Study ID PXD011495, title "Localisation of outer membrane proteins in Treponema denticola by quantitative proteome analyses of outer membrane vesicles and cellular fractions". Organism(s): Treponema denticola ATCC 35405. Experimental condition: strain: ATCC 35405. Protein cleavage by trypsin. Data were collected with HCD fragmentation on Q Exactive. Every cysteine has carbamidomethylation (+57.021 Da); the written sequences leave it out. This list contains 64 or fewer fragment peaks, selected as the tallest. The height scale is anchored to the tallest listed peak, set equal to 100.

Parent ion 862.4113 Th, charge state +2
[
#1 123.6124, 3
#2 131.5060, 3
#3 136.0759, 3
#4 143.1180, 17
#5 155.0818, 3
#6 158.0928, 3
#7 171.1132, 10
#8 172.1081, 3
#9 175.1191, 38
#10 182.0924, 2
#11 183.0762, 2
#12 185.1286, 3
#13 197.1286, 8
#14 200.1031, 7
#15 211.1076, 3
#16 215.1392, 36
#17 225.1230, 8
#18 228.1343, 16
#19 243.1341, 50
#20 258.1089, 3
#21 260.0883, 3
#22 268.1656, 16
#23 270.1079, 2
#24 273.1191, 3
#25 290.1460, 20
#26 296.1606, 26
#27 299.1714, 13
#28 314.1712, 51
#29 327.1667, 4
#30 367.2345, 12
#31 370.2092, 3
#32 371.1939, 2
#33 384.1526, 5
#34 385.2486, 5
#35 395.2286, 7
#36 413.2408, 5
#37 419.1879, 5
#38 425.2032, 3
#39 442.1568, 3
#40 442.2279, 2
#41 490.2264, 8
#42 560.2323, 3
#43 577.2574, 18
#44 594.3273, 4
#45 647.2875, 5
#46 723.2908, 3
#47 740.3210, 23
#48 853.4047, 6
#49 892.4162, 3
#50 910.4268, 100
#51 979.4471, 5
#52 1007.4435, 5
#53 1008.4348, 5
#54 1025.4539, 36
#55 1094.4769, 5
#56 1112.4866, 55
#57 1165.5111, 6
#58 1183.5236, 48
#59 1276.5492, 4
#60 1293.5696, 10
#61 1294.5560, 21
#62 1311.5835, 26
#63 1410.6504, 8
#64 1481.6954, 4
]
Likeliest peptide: ELAVQASN[+0.9840]GIYSAEDR, probability 99%
PTMs: deamidation on N8 | Formula: C72H114N20O29 | Intensity explained: 89% | Backbone bonds with an ion: 14 of 15 | Organism: Treponema denticola
Ion assignments:
175.1191,y1
290.1460,y2
419.1879,y3
490.2264,y4
577.2574,y5
740.3210,y6
853.4047,y7
910.4268,y8
1025.4539,y9
1112.4866,y10
1183.5236,y11
1311.5835,y12
1410.6504,y13
1481.6954,y14
243.1341,b2
314.1712,b3
413.2408,b4
158.0928,y1-NH3
273.1191,y2-NH3
560.2323,y5-NH3
723.2908,y6-NH3
892.4162,y8-H2O
1007.4435,y9-H2O
1008.4348,y9-NH3
1094.4769,y10-H2O
1165.5111,y11-H2O
1293.5696,y12-H2O
1294.5560,y12-NH3
647.2875,y12-H2O(2+)
225.1230,b2-H2O
296.1606,b3-H2O
395.2286,b4-H2O
594.3273,b6-H2O
215.1392,a2
143.1180,internal AV-CO
171.1132,internal AV
172.1081,internal QA-CO
185.1286,internal LA
200.1031,internal QA
228.1343,internal VQ
260.0883,internal SN[+0.9840]G
299.1714,internal AVQ
370.2092,internal AVQA
136.0759,Imm-Y